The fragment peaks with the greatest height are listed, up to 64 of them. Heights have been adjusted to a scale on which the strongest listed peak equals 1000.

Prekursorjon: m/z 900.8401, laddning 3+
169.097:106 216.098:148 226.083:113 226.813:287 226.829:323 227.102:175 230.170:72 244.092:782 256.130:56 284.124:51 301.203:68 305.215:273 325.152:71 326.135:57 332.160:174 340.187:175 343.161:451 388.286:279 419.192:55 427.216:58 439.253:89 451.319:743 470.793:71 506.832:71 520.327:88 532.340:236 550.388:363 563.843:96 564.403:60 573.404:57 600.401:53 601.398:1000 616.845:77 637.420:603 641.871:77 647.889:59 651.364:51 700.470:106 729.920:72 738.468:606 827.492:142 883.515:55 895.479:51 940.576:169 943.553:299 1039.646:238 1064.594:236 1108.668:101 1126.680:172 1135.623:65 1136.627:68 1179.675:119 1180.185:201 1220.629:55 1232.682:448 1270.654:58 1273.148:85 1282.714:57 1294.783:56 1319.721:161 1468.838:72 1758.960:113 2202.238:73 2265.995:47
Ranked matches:
* NEVPAK[TMTpro]PELVSPAYYTSVK[TMTpro]: 99%
Mods: a TMTpro tag on K6 and a TMTpro tag on K19 | Bond coverage: 12 of 18 | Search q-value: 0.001 | Protein: Fibronectin type-III domain-containing protein (Bd3610, Q6MHD9) | Organism: Bdellovibrio bacteriovorus | Measured neutral mass: 2699.498 Da | Residues whose order the peaks leave open: N1-E2, P4-K6, P7-L9
Explained peaks: {"y1": 451.32, "y2": 550.39, "y3": 637.42, "y4": 738.47, "y6": 1064.59, "y7": 1135.62, "y8": 1232.68, "y8 2+": 616.85, "y9": 1319.72, "y16 2+": 1179.68, "b2": 244.09, "b3": 343.16, "b6": 943.55, "b9 2+": 641.87, "b11": 1468.84, "y5-H2O": 883.52, "b2-H2O": 226.08, "b3-H2O": 325.15, "b3-NH3": 326.14, "a2": 216.10, "int(PA)": 169.10, "int(PE)": 227.10, "int(SPA)": 256.13, "int(PAY)": 332.16, "int(PEL)": 340.19, "int(SPAY)": 419.19, "int(PELV)": 439.25, "int(PAK[TMTpro])": 601.40, "int(VPAK[TMTpro])": 700.47, "int(PAK[TMTpro]PE)": 827.49, "int(PAK[TMTpro]PEL)": 940.58, "intact tag": 305.22, "y7 isotope": 1136.63, "y16 2+ isotope": 1180.19}

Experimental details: Protease for the digest: trypsin. The measurements were made on Orbitrap Fusion Lumos.